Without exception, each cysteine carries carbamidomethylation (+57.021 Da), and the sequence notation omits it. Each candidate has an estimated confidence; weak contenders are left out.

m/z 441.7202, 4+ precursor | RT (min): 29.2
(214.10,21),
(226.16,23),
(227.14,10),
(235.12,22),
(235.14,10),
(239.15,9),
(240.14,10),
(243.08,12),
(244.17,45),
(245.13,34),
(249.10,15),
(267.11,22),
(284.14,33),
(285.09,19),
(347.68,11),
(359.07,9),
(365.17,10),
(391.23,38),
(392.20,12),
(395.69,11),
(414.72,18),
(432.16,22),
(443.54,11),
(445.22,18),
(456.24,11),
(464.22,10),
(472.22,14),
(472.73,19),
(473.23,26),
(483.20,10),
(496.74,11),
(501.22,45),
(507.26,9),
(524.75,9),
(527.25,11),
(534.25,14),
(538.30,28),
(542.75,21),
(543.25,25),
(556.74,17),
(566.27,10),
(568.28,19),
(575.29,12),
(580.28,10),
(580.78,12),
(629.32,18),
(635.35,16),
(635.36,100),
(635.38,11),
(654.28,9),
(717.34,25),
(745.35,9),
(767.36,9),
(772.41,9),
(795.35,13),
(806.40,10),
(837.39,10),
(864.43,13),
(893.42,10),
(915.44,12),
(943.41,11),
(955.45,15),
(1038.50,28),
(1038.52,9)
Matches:
- WDAQKPHEHPFFPK (prob. 0.99)
Elemental formula: C85H114N22O20 | Calculated mass: 1762.8580 Da | Mass error: -3.6 ppm | Matched intensity: 33% | Bonds covered: 8 of 13 | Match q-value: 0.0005 | Order not shown by the fragments: W1-Q4, H7-E8, P13-K14
What each peak is: 244.17 is y2 | 391.23 is y3 | 538.30 is y4 | 635.36 is y5 | 772.41 is y6 | 1038.52 is y8 | 568.28 is y9++ | 501.22 is b4 | 629.32 is b5 | 496.74 is b8++ | 227.14 is y2-NH3 | 483.20 is b4-H2O | 556.74 is b9-NH3++ | 392.20 is internal PFF

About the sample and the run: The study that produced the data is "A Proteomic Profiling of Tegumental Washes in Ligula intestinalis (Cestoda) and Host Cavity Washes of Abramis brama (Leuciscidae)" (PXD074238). Conditions of this sample: extract: PBS wash with protease inhibitors. Proteins were subjected to digestion with trypsin. Which instrument? timsTOF Pro.